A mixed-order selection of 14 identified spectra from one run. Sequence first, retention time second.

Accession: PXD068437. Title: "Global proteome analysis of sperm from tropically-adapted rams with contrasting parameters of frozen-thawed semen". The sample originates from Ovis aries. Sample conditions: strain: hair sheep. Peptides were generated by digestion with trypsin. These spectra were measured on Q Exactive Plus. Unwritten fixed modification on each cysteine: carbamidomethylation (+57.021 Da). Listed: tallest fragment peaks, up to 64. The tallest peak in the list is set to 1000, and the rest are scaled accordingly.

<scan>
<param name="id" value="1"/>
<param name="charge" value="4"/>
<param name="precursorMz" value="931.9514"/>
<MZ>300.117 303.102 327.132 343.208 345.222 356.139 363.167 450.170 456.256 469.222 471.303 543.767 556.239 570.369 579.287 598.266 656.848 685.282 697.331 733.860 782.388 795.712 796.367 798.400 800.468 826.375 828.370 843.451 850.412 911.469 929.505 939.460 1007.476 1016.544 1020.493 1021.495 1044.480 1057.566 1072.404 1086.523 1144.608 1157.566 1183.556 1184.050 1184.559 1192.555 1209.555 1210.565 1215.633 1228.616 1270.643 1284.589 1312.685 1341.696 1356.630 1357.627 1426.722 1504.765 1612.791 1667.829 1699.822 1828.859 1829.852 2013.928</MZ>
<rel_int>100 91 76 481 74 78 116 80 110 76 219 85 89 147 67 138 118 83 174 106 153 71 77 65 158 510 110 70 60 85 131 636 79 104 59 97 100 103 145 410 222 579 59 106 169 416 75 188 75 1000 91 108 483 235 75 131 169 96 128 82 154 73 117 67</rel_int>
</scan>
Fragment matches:
  300.117 int(PDS)
  343.208 y3
  356.139 b3
  456.256 y8-H2O²⁺
  469.222 b4
  471.303 y4
  543.767 b9²⁺
  556.239 int(PDSAGQ)
  570.369 y5
  579.287 b10²⁺
  598.266 b5
  656.848 y12²⁺
  697.331 b6
  800.468 y7
  826.375 b7
  850.412 y16²⁺
  911.469 a8
  929.505 y8
  939.460 b8
  1007.476 y19²⁺
  1057.566 y9
  1086.523 b9
  1144.608 y10
  1157.566 b10
  1183.556 y23-H2O²⁺
  1184.050 y23-NH3²⁺
  1184.559 y23-NH3²⁺ isotope
  1192.555 y23²⁺
  1215.633 y11
  1270.643 b11
  1312.685 y12
  1341.696 b12
  1426.722 y13
  1612.791 y15
  1699.822 y16
  1828.859 y17
  1829.852 y17 isotope
  2013.928 y19
Sequence: SMHLEVEIFALAPDSAGQESGENPASQETEVKPAR
Reliability: 99%
Eluted at 72.2 min

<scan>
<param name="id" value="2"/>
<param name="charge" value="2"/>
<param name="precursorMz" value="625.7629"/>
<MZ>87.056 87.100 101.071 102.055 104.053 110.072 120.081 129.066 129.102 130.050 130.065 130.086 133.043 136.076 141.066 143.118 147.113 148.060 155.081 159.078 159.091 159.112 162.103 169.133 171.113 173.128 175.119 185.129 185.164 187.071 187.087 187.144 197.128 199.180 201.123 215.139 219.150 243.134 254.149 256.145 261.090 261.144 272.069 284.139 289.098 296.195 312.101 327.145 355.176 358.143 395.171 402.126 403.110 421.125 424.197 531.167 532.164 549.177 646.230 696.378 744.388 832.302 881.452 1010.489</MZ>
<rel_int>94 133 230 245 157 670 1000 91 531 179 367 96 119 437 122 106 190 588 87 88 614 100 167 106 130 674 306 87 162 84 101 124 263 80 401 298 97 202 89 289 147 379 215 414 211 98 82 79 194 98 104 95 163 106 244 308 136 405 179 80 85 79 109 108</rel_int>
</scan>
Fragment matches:
  101.071 a1
  102.055 immonium E
  104.053 immonium M
  130.050 y1-H2O
  133.043 immonium C(cam)
  148.060 y1
  159.091 immonium W
  243.134 y2-H2O
  261.144 y2
  272.069 b2-NH3
  289.098 b2
  355.176 int(PWA)
  358.143 int(MEP)
  402.126 b3-H2O
  403.110 b3-NH3
  531.167 b4-H2O
  549.177 b4
  646.230 b5
  832.302 b6
Sequence: QCMEPWASLE
Reliability: 99%
Eluted at 65.7 min

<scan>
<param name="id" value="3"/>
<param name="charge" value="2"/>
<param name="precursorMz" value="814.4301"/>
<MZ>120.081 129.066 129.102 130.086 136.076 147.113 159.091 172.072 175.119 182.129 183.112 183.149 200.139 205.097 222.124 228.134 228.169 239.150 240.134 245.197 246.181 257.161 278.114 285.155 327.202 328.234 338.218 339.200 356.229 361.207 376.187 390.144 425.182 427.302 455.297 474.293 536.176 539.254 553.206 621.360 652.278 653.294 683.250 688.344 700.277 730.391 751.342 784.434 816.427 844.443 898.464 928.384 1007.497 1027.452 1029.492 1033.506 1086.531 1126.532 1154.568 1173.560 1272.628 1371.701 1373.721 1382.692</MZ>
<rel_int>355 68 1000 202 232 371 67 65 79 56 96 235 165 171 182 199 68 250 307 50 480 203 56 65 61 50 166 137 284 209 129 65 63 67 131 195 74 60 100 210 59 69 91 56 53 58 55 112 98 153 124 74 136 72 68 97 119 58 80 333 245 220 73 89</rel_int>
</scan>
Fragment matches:
  120.081 immonium F
  129.102 y1-H2O
  130.086 y1-NH3
  136.076 immonium Y
  147.113 y1
  200.139 int(QV-CO)
  228.134 int(QV)
  228.169 y2-H2O
  239.150 b2-H2O
  240.134 b2-NH3
  246.181 y2
  257.161 b2
  278.114 int(NY)
  327.202 int(QVV)
  328.234 a3
  338.218 b3-H2O
  339.200 b3-NH3
  356.229 b3
  361.207 y3
  376.187 int(FLD)
  390.144 int(SGMN)
  425.182 int(NYF)
  427.302 a4
  455.297 b4
  474.293 y4
  539.254 int(YFLD)
  621.360 y5
  730.391 b7
  898.464 y7
  1007.497 b9
  1086.531 y9
  1154.568 b10
  1173.560 y10
  1272.628 y11
  1371.701 y12
Sequence: KQVVSGMNYFLDVK
Reliability: 99%
Eluted at 53.6 min

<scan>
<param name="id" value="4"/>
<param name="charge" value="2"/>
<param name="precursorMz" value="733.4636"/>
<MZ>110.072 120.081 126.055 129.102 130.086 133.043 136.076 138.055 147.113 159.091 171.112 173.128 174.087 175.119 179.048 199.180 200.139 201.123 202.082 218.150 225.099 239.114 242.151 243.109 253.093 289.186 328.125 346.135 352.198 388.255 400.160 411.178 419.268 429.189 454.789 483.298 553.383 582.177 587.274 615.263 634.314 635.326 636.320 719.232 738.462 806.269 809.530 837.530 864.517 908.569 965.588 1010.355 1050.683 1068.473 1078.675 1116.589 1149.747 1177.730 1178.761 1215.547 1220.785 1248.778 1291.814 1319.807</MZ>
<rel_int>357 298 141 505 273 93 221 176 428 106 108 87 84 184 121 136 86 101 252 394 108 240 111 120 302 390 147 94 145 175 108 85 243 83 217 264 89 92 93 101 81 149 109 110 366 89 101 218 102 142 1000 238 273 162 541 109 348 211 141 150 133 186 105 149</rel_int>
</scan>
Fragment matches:
  129.102 y1-H2O
  130.086 y1-NH3
  147.113 y1
  171.112 int(VA)
  200.139 y2-H2O
  201.123 y2-NH3
  218.150 y2
  242.151 int(AGL)
  289.186 y3
  388.255 y4
  419.268 b9²⁺
  454.789 b10²⁺
  483.298 b11²⁺
  553.383 b5
  738.462 b8
  809.530 a9
  837.530 b9
  908.569 b10
  965.588 b11
  1050.683 a12
  1078.675 b12
  1149.747 a13
  1177.730 b13
  1220.785 a14
  1248.778 b14
  1291.814 a15
  1319.807 b15
Sequence: RVVVVGAGVAGLVAAK
Reliability: 99%
Eluted at 43.6 min

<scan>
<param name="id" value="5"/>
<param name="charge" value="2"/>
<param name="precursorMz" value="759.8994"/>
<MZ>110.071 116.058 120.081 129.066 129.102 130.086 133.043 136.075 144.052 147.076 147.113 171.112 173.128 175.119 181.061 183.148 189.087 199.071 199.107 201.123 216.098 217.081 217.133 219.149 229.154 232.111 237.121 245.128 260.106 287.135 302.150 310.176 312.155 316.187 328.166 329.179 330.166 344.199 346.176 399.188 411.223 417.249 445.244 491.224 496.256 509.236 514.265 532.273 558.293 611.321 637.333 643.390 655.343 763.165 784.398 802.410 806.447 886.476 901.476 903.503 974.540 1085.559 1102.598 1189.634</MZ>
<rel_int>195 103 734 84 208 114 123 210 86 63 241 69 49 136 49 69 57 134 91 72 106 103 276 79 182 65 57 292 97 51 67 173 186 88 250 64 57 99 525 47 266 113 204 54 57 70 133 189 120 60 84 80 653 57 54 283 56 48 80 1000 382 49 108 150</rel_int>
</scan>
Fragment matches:
  136.075 immonium Y
  175.119 y1
  189.087 a2
  199.071 b2-H2O
  217.081 b2
  287.135 int(SQA)
  312.155 b3-H2O
  329.179 int(LSQ)
  330.166 b3
  399.188 b4-H2O
  643.390 y6
  806.447 y7
  886.476 y8-NH3
  903.503 y8
  974.540 y9
  1102.598 y10
  1189.634 y11
Sequence: ESLSQAPYGNLLAR
Reliability: 99%
Eluted at 51.4 min

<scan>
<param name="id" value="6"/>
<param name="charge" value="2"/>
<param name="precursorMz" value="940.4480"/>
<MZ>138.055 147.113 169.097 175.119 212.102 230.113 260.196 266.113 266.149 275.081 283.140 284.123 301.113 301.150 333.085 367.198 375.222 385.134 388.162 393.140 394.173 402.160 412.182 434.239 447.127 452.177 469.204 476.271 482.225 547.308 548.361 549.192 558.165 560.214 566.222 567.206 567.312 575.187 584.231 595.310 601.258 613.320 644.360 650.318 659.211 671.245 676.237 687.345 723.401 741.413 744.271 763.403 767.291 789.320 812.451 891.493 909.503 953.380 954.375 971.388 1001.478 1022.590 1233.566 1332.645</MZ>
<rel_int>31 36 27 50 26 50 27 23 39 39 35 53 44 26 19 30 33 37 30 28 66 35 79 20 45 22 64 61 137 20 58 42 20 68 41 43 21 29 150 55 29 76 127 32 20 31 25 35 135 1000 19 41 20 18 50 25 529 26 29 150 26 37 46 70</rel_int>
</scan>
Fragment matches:
  147.113 y1
  169.097 int(PA)
  212.102 int(TQ-H2O)
  230.113 int(TQ)
  260.196 y2
  266.113 b3-H2O
  266.149 int(PAP)
  275.081 int(CN)
  283.140 int(ATQ-H2O)
  284.123 b3
  301.113 int(QGD)
  301.150 int(ATQ)
  333.085 int(GDC)
  367.198 int(PPAT)
  375.222 y3
  388.162 int(CNI)
  394.173 b4-H2O
  402.160 int(TQGD)
  412.182 b4
  434.239 int(PAPPA)
  447.127 int(GDCN)
  452.177 b5-NH3
  469.204 b5
  476.271 y4
  482.225 int(PPATD)
  547.308 y5
  566.222 b6-H2O
  567.206 b6-NH3
  584.231 b6
  595.310 int(PPATDL)
  644.360 y6
  723.401 y7-H2O
  741.413 y7
  812.451 y8
  891.493 y9-H2O
  909.503 y9
  953.380 b9-H2O
  971.388 b9
  1022.590 y10
Sequence: [Gln->pyro-Glu]-QATQGDCNIPAPPATDLK
Reliability: 99%
Eluted at 43.0 min

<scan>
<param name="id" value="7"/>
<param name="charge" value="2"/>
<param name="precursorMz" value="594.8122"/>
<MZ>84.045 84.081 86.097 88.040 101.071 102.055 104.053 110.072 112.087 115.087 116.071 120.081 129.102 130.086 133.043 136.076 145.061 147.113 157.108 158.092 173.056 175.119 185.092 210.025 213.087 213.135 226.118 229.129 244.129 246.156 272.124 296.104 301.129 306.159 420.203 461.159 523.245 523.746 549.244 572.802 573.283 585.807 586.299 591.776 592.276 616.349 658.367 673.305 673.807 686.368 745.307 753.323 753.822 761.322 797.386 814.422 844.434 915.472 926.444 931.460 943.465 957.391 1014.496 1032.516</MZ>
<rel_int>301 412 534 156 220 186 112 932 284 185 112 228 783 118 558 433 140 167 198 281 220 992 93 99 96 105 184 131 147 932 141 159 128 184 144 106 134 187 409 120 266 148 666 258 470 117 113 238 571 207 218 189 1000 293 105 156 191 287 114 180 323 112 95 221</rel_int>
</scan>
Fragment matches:
  84.045 immonium E-H2O
  86.097 immonium L/I
  101.071 immonium Q
  102.055 immonium E
  104.053 immonium M
  112.087 immonium R-NH3
  157.108 y1-H2O
  158.092 y1-NH3
  175.119 y1
  229.129 y2-NH3
  246.156 y2
  573.283 b5
  585.807 parent-H2O²⁺
  586.299 parent-NH3²⁺
  616.349 y5
  658.367 a6
  686.368 b6
  797.386 b7-NH3
  814.422 b7
  844.434 y7
  915.472 a8
  926.444 b8-NH3
  931.460 y8
  943.465 b8
  1014.496 b9
  1032.516 y9
Sequence: RTSPMLQEAR
Reliability: 99%
Eluted at 29.0 min

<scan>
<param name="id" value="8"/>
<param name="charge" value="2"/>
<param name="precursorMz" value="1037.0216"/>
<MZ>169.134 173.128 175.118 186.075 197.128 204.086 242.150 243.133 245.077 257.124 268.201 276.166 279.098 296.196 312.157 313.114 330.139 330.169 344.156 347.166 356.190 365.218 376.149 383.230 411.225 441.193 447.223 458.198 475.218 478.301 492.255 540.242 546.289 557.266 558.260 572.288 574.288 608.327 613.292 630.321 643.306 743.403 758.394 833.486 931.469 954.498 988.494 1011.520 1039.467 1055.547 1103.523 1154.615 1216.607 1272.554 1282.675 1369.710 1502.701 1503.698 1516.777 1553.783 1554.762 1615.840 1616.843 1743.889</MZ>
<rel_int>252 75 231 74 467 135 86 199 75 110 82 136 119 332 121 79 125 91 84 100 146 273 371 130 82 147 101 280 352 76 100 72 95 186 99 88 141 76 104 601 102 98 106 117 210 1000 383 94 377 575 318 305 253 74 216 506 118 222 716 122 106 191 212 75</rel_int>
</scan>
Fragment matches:
  175.118 y1
  257.124 int(QQ)
  276.166 y2
  313.114 b3-NH3
  330.139 b3
  344.156 int(SQQ)
  356.190 int(QQV)
  458.198 b4
  540.242 b5-NH3
  557.266 b5
  613.292 y5-NH3
  630.321 y5
  743.403 y6
  954.498 y8
  1055.547 y9
  1154.615 y10
  1282.675 y11
  1369.710 y12
  1516.777 y13
  1615.840 y14
  1616.843 y14 isotope
  1743.889 y15
Sequence: NSQQVFSQVTPNLPQETR
Reliability: 99%
Eluted at 47.0 min

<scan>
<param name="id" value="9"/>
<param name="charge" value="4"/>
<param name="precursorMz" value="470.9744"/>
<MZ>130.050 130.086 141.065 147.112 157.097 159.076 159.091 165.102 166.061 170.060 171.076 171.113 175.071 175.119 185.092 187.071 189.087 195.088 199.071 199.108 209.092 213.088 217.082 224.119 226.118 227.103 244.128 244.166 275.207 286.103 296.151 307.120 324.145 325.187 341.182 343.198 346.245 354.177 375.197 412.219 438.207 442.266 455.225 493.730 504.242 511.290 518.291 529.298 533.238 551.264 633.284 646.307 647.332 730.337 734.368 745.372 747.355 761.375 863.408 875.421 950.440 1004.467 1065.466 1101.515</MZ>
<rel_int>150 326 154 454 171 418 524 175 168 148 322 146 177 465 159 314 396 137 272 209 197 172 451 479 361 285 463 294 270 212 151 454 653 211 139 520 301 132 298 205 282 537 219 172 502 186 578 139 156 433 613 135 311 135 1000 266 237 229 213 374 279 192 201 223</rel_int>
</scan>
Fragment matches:
  130.086 y1-NH3
  147.112 y1
  226.118 b2-H2O
  227.103 b2-NH3
  244.128 b2
  275.207 y2
  325.187 b3-H2O
  343.198 b3
  346.245 y3
  442.266 b4
  511.290 b5-H2O
  518.291 y5
  529.298 b5
  533.238 y10²⁺
  647.332 y6
  734.368 y7
  745.372 b7
  863.408 y8
  950.440 y9
  1065.466 y10
Sequence: KDVVSTDADSESEGDAKK
Reliability: 99%
Eluted at 28.3 min

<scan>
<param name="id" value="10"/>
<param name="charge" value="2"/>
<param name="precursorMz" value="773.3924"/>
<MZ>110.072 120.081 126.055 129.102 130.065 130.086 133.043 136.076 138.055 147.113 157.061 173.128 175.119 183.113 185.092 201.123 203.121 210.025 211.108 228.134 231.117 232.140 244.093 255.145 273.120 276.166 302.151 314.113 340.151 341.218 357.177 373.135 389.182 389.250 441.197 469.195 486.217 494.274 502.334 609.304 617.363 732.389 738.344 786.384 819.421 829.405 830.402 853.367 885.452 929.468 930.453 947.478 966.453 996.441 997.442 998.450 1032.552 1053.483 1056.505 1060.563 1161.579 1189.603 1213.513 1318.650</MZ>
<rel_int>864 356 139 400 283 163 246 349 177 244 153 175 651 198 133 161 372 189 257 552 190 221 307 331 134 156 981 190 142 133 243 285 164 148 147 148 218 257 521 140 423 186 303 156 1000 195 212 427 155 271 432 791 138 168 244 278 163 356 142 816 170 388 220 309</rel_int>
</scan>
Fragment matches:
  175.119 y1
  211.108 b2-NH3
  228.134 b2
  244.093 int(NE)
  276.166 y2
  340.151 b3-NH3
  357.177 b3
  373.135 int(NEE)
  389.250 y3
  469.195 b4-NH3
  486.217 b4
  502.334 y4
  617.363 y5
  732.389 y6
  819.421 y7
  929.468 y8-H2O
  930.453 y8-NH3
  947.478 y8
  1060.563 y9
  1189.603 y10
  1318.650 y11
Sequence: LNEELQSDDLLTR
Reliability: 99%
Eluted at 42.9 min

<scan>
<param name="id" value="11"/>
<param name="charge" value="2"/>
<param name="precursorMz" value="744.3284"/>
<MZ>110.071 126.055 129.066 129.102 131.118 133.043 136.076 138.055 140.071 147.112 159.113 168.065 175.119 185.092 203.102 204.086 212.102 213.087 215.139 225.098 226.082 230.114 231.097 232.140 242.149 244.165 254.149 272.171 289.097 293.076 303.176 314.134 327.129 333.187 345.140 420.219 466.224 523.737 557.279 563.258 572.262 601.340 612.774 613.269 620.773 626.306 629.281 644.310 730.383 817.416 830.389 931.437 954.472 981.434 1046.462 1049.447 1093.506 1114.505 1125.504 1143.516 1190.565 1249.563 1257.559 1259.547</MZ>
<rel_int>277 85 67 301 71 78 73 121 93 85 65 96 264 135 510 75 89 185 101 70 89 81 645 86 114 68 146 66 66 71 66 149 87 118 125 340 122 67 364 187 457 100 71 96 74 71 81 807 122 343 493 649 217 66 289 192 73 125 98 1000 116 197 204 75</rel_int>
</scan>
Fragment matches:
  110.071 immonium H
  175.119 y1
  203.102 a2
  212.102 int(NP)
  213.087 b2-H2O
  225.098 int(SH)
  231.097 b2
  232.140 y2
  314.134 int(PDT)
  327.129 b3-H2O
  333.187 y3
  345.140 b3
  420.219 y4
  466.224 y8²⁺
  523.737 y9²⁺
  557.279 y5
  563.258 y10-H2O²⁺
  572.262 y10²⁺
  620.773 y11-NH3²⁺
  626.306 y6-H2O
  629.281 y11²⁺
  644.310 y6
  830.389 y7
  931.437 y8
  1046.462 y9
  1125.504 y10-H2O
  1143.516 y10
  1257.559 y11
Sequence: TENPDTWSHSTGR
Reliability: 99%
Further peaks fit a co-eluting peptide: LEQCHSEANLQR (2+, m/z 742.85): y2 303.176, y5 601.340, y6 730.383, y7 817.416, y8 954.472, y9 1114.505
Eluted at 29.6 min

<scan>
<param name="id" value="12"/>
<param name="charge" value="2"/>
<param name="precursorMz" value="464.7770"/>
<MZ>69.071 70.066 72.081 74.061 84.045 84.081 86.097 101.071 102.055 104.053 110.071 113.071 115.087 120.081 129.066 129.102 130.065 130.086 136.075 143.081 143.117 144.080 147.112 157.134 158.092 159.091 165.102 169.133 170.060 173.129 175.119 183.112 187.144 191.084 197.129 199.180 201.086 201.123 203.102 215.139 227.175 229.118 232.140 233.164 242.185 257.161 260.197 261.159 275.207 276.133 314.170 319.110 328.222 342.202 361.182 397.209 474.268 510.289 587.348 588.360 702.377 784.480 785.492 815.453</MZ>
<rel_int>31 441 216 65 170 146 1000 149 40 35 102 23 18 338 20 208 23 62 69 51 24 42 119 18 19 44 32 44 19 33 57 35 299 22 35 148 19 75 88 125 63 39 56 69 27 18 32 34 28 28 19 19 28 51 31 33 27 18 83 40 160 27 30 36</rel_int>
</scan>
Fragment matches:
  84.045 immonium E-H2O
  86.097 immonium L/I
  102.055 immonium E
  158.092 y1-NH3
  175.119 y1
  199.180 a2
  227.175 b2
  232.140 y2
  342.202 b3
  361.182 y3
  474.268 y4
  587.348 y5
  702.377 y6
  815.453 y7
Sequence: ILDLLEGR
Reliability: 99%
Eluted at 49.5 min

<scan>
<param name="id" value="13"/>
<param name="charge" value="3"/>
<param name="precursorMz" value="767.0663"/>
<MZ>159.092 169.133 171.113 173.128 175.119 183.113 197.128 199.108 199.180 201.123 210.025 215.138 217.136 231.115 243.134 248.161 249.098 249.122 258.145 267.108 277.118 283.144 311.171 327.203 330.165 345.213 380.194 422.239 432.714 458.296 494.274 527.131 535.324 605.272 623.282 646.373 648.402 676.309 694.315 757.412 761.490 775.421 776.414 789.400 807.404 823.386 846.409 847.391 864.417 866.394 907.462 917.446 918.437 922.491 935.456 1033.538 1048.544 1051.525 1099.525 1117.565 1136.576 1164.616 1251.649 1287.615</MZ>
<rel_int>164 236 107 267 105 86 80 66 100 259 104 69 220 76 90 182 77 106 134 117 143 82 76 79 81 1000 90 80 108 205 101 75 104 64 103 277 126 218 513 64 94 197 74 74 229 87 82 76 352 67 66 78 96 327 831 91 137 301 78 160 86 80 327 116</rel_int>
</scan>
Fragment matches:
  171.113 int(LG)
  173.128 int(IS-CO)
  183.113 int(IS-H2O)
  197.128 int(TL-H2O)
  199.108 int(PT)
  201.123 int(IS)
  215.138 int(TL)
  243.134 int(LE)
  248.161 y2
  249.098 b2-H2O
  249.122 int(EF-CO)
  267.108 b2
  277.118 int(EF)
  327.203 y3-H2O
  330.165 int(SLE)
  345.213 y3
  380.194 b3
  432.714 b8²⁺
  458.296 y4
  605.272 b5-H2O
  623.282 b5
  646.373 y6
  676.309 b6-H2O
  694.315 b6
  757.412 y7-H2O
  775.421 y7
  789.400 b7-H2O
  807.404 b7
  846.409 b8-H2O
  847.391 b8-NH3
  864.417 b8
  907.462 a9
  917.446 b9-H2O
  918.437 b9-NH3
  922.491 y8
  935.456 b9
  1048.544 b10
  1051.525 y9
  1117.565 b11-H2O
  1164.616 y10
  1251.649 y11
Sequence: EHLENALGAISLEFESTLPTK
Reliability: 99%
Eluted at 95.5 min

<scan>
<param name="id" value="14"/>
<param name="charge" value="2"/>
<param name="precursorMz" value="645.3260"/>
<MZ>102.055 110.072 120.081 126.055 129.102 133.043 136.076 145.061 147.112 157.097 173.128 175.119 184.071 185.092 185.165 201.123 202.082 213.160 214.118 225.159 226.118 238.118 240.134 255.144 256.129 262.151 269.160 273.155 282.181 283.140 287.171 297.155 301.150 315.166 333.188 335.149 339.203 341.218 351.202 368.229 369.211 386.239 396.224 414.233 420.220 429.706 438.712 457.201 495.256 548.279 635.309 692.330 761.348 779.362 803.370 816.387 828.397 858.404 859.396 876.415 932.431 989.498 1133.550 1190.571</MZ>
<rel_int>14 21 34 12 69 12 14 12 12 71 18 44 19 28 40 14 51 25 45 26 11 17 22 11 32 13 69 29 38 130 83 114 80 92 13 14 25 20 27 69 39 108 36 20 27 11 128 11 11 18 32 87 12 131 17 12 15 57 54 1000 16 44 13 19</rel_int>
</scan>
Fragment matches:
  129.102 a2
  145.061 int(GS)
  157.097 b2
  173.128 int(SL-CO)
  175.119 y1
  184.071 int(GGS-H2O)
  185.092 int(PS)
  201.123 int(SL)
  202.082 int(GGS)
  214.118 b3
  262.151 y2
  273.155 a4
  283.140 b4-H2O
  301.150 b4
  315.166 int(GGSL)
  333.188 y3
  386.239 a5
  396.224 b5-H2O
  414.233 b5
  420.220 y4
  429.706 y9-H2O²⁺
  438.712 y9²⁺
  457.201 int(PSGSQ)
  495.256 y10²⁺
  548.279 y5
  635.309 y6
  692.330 y7
  761.348 y8-H2O
  779.362 y8
  858.404 y9-H2O
  859.396 y9-NH3
  876.415 y9
  989.498 y10
  1133.550 y12
  1190.571 y13
Sequence: VGGSLPSGSQSASR
Reliability: 99%
Eluted at 28.7 min